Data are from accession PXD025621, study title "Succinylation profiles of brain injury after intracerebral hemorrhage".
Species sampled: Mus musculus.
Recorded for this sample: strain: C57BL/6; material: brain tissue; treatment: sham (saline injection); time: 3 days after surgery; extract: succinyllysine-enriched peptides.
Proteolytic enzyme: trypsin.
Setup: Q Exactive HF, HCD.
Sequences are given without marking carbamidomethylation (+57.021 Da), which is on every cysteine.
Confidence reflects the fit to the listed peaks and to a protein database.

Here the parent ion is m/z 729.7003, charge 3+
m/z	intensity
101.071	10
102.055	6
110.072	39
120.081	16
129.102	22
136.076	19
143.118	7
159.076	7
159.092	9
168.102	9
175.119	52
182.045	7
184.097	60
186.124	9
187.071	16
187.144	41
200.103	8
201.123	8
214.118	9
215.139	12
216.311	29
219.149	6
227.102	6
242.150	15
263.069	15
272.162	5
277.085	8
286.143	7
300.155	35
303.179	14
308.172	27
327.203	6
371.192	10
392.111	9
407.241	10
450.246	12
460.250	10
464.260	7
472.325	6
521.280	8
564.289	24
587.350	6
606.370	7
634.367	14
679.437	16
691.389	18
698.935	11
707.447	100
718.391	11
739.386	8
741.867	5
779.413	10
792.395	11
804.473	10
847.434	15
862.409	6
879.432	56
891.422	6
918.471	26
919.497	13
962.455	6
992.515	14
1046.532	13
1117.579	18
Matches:
1. LGHVGGIGIDM[Oxidation]EISK[Succinyl]NFQR (90%)
Formula: C94H151N27O31S
Monoisotopic mass: 2186.0790 Da
Mass error: +0.0 ppm
Share of listed intensity explained: 40%
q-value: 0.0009
Source protein: Dihydrolipoyl dehydrogenase, mitochondrial (Dld, O08749)
Residues: 245-263
Precursor neutral mass: 2186.079 Da
Termini: one end was not made by the enzyme
Residues the ladder does not order: L1-H3, M11-E12
Ion assignments: {"101.071": "imm(Q)", "102.055": "imm(E)", "110.072": "imm(H)", "120.081": "imm(F)", "143.118": "a2", "175.119": "y1", "214.118": "int(VGG)", "303.179": "y2", "308.172": "b3", "327.203": "int(VGGI)", "392.111": "int(DM[Oxidation]E)", "407.241": "b4", "450.246": "y3", "460.250": "b10++", "464.260": "b5", "521.280": "b6", "564.289": "y4", "606.370": "a7", "634.367": "b7", "691.389": "b8", "792.395": "y5", "804.473": "b9", "879.432": "y6", "919.497": "b10", "992.515": "y7"}